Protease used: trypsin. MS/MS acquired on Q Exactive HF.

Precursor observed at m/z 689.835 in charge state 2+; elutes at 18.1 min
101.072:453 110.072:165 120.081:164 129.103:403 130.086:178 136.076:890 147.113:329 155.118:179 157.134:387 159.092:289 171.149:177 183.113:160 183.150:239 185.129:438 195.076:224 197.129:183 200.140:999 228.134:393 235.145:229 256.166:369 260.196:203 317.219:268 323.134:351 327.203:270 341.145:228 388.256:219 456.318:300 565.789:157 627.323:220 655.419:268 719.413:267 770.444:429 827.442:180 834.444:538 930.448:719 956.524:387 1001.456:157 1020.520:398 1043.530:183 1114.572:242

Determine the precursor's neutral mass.
M = (m/z − 1.00728) × 2 = 1377.655 Da.

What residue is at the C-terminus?
Lysine [K].

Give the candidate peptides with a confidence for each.
ETQWDAM[+15.9949]LAGLK
Confidence in the match: 99%
Next best: -

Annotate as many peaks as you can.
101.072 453 imm. Q
110.072 165 none
120.081 164 none
129.103 403 y1-H2O
130.086 178 y1-NH3
136.076 890 none
147.113 329 y1
155.118 179 none
157.134 387 none
159.092 289 imm. W
171.149 177 none
183.113 160 none
183.150 239 none
185.129 438 none
195.076 224 none
197.129 183 none
200.140 999 none
228.134 393 none
235.145 229 none
256.166 369 none
260.196 203 y2
317.219 268 y3
323.134 351 none
327.203 270 none
341.145 228 b3-H2O
388.256 219 y4
456.318 300 none
565.789 157 y10-H2O^2
627.323 220 none
655.419 268 y7-CH4SO
719.413 267 y7
770.444 429 y8-CH4SO
827.442 180 none
834.444 538 y8
930.448 719 none
956.524 387 y9-CH4SO
1001.456 157 none
1020.520 398 y9
1043.530 183 none
1114.572 242 none